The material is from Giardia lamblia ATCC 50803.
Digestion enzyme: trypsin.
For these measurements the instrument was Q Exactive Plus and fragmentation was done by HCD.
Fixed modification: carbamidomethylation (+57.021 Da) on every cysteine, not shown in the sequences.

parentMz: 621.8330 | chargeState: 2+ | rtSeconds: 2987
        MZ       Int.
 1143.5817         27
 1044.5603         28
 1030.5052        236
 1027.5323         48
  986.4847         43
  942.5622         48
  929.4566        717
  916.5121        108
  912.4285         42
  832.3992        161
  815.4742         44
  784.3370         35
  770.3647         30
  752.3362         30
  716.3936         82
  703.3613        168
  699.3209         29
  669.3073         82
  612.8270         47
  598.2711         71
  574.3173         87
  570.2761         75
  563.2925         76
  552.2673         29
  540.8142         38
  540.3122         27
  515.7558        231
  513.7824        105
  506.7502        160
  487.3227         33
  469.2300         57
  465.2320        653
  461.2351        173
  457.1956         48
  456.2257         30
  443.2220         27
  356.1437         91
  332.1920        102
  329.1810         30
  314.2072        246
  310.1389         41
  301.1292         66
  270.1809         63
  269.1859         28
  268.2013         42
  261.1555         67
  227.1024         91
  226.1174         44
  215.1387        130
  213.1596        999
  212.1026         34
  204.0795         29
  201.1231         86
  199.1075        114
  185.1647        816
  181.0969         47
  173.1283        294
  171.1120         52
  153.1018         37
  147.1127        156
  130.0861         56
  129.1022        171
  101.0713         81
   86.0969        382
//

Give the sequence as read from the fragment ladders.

Precursor record: m/z 621.8330 | charge 2+ | neutral mass 1241.651 Da.

Here is the y series, read from the C-terminus and starting from water plus a proton (19.018):
y1 147.1127: +128.0949 = K
y2 261.1555: +114.0428 = N
y3 332.1920: +71.0365 = A
y4 461.2351: +129.0431 = E
y5 574.3173: +113.0822 = L/I
y6 703.3613: +129.0440 = E
y7 832.3992: +129.0379 = E
y8 929.4566: +97.0574 = P
y9 1030.5052: +101.0486 = T
y10 1143.5817: +113.0765 = L/I
The last y ion falls 99.08 short of MH+, which corresponds to V

b series from the N-terminal end, starting value H+ (1.007):
b2 213.1596: +212.1523 = maybe L/I + V; order not shown
b3 314.2072: +101.0476 = T

Assigned peptide VLTPEEIEANK, theoretical mass 1241.650 Da. These steps cannot tell L from I.

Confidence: almost certain
Ions assigned:
86.0969  L/I immonium
129.1022  y1-H2O
130.0861  y1-NH3
147.1127  y1
171.1120  internal TP-CO
181.0969  internal TP-H2O
185.1647  a2
199.1075  internal TP
213.1596  b2
215.1387  internal LT
227.1024  internal PE
261.1555  y2
314.2072  b3
332.1920  y3
356.1437  internal PEE
443.2220  y4-H2O
456.2257  y8-H2O++
457.1956  internal TPEE
461.2351  y4
465.2320  y8++
469.2300  internal PEEI
506.7502  y9-H2O++
515.7558  y9++
563.2925  y10-H2O++
574.3173  y5
598.2711  internal PEEIE
612.8270  precursor-H2O++
669.3073  internal PEEIEA
703.3613  y6
832.3992  y7
912.4285  y8-NH3
929.4566  y8
1030.5052  y9
1143.5817  y10